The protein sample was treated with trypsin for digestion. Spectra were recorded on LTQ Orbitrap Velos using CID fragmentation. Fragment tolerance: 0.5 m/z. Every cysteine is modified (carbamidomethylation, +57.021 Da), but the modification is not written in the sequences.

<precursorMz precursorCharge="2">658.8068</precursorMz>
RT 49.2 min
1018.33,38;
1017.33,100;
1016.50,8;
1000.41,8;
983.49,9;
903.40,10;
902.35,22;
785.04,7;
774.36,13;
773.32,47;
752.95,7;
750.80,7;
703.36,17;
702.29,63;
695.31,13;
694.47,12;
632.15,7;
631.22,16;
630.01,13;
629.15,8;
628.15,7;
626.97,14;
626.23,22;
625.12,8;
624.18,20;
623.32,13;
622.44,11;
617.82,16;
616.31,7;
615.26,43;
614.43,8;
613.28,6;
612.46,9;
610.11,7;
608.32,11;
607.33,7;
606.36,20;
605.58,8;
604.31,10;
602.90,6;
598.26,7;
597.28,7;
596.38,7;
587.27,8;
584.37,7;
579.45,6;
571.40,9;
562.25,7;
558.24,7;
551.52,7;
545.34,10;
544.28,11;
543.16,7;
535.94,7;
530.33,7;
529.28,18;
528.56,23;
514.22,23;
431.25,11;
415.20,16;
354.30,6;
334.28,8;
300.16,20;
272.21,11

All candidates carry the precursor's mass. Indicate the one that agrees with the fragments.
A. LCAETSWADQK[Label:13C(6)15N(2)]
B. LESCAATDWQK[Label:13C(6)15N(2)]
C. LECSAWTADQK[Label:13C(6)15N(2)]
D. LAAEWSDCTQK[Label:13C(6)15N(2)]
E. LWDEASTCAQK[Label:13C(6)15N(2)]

LWDEASTCAQK[Label:13C(6)15N(2)], choice E.

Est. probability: 99%
Explained peaks: a2 at 272.21, b2 at 300.16, y3 at 354.30, b3 at 415.20, y4 at 514.22, b4 at 544.28, a5 at 587.27, y5 at 615.26, y5 13C at 616.31, y6 at 702.29, y6 13C at 703.36, y7 at 773.32, y7 13C at 774.36, y8 at 902.35, y8 13C at 903.40, y9-NH3 at 1000.41, y9 at 1017.33, y9 13C at 1018.33